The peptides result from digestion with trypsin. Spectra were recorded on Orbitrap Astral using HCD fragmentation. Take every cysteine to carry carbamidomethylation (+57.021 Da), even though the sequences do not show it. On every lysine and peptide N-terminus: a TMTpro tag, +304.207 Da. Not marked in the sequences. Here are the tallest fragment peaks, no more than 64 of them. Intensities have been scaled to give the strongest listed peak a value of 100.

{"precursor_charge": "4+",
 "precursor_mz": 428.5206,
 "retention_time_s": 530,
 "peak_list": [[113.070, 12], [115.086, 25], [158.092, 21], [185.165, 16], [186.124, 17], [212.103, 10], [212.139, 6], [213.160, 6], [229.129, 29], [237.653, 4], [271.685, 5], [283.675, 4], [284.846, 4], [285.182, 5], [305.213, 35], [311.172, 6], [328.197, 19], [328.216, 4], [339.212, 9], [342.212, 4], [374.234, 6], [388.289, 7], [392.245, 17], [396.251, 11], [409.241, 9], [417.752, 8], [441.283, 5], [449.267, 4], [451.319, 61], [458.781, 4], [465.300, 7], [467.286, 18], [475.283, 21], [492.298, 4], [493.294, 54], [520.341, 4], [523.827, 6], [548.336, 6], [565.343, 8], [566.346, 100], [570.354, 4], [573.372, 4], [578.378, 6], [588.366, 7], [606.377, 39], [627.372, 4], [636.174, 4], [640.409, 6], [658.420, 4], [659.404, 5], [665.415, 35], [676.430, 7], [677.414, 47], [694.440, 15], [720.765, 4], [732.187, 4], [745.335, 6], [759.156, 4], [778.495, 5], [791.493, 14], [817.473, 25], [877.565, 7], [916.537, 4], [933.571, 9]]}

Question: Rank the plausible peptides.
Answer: STLAR(cit)VIVDK (confidence 90%)

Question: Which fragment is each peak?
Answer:
- y1, 451.319
- y2, 566.346
- y2 2+, 283.675
- y3, 665.415
- y4, 778.495
- y5, 877.565
- b1, 392.245
- b2, 493.294
- b3, 606.377
- b4, 677.414
- b5 2+, 417.752
- b6, 933.571
- b6 2+, 467.286
- b7 2+, 523.827
- y2-H2O, 548.336
- b2-H2O, 475.283
- b3-H2O, 588.366
- b4-H2O, 659.404
- b5-NH3, 817.473
- b5-NH3 2+, 409.241
- b6-NH3, 916.537
- a2, 465.300
- a3, 578.378
- int. VI-CO, 185.165
- int. VI, 213.160
- int. AR(cit), 229.129
- int. AR(cit)V, 328.197
- int. LAR(cit), 342.212
- int. LAR(cit)V, 441.283
- intact tag, 305.213

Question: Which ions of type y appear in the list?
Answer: y1, y2, y3, y4 and y5.